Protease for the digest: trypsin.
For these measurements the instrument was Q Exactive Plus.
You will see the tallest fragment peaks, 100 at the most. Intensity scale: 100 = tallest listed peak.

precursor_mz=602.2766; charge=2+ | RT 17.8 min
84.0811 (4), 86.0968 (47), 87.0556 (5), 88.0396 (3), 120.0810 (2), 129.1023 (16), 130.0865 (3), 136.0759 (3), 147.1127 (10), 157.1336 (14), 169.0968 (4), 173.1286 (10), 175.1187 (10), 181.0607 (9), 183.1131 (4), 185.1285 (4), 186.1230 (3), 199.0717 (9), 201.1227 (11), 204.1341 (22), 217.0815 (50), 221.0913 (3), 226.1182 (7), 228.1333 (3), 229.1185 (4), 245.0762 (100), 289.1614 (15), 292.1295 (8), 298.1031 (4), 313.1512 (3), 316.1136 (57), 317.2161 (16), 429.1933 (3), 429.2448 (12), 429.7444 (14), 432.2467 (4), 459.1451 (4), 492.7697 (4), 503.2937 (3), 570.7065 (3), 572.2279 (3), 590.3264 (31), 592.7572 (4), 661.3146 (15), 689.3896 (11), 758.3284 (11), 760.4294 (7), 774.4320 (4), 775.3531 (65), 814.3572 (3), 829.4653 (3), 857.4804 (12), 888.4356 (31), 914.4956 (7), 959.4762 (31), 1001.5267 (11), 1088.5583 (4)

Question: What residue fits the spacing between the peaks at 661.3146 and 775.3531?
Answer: The separation is 114.0385, consistent with asparagine (N) at residue mass 114.0429.

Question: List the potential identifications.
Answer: DEALNNDDLGK (prob. 99%)

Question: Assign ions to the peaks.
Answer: Imm-K-NH3 84.0811, Imm-L/I 86.0968, Imm-N 87.0556, a1 88.0396, y1-H2O 129.1023, y1-NH3 130.0865, y1 147.1127, int(AL-CO) 157.1336, int(AL) 185.1285, y2-H2O 186.1230, y2 204.1341, a2 217.0815, int(LN) 228.1333, int(DL) 229.1185, b2 245.0762, b3-H2O 298.1031, b3 316.1136, y3 317.2161, b4 429.1933, y4 432.2467, int(NNDD) 459.1451, y6 661.3146, y7-NH3 758.3284, y7 775.3531, y8 888.4356, y9 959.4762
Likely also present: ISSGPAVSTQVR [z=2] - y1 175.1187, b2 201.1227, y4 503.2937, y5 590.3264, y6 689.3896, y7 760.4294, y8 857.4804